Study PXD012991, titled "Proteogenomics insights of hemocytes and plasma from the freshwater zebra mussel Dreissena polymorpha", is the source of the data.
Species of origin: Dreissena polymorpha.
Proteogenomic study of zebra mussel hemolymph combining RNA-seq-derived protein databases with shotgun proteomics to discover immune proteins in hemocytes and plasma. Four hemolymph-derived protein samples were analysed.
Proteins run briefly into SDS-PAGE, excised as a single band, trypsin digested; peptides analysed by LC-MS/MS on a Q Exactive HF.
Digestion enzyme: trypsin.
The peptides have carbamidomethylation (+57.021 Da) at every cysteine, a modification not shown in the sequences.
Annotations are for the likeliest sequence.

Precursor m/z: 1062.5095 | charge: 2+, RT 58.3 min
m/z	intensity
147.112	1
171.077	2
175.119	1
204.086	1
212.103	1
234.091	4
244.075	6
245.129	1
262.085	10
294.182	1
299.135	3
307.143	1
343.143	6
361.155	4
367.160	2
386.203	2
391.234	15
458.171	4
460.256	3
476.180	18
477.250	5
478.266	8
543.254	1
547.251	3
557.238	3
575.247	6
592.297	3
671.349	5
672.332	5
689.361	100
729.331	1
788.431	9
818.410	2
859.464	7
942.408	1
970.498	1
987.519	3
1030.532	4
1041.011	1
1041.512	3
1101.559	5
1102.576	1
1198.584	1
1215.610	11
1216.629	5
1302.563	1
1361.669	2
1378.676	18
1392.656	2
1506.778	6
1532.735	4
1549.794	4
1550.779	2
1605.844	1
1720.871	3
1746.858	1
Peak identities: 147.112 = y1 +K, 294.182 = y2 +F, 391.234 = y3 +P, 478.266 = y4 +S, 689.361 = y6 +PN, 788.431 = y7 +V, 859.464 = y8 +A, 987.519 = y9 +Q, 1101.559 = y10 +N, 1215.610 = y11 +N, 1378.676 = y12 +Y, 1549.794 = y13 +K(carb), 262.085 = b2 +CT, 361.155 = b3 +V, 476.180 = b4 +D, 575.247 = b5 +V, 1532.735 = b13, 460.256 = y4-H2O, 671.349 = y6-H2O, 672.332 = y6-NH3, 970.498 = y9-NH3, 1198.584 = y11-NH3, 1746.858 = y15-NH3, 244.075 = b2-H2O, 343.143 = b3-H2O, 458.171 = b4-H2O, 557.238 = b5-H2O, 729.331 = b6-NH3, 234.091 = a2, 547.251 = a5, 212.103 = int. PN, 245.129 = int. PF, 299.135 = int. PNS, 386.203 = int. DVK(carb), 543.254 = int. PNSPF
What it could be: {"CTVDVK(carb)YNNQAVPNSPFK": 0.90}
Elemental formula: C92H142N26O30S
Theoretical neutral mass: 2123.0106 Da
Precursor error: -2.9 ppm
Matched intensity: 84%
Bonds covered: 16 of 17
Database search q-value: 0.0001
Organism: Dreissena polymorpha
Observed mass: 2123.004 Da
Stretches of unproven order: C1-T2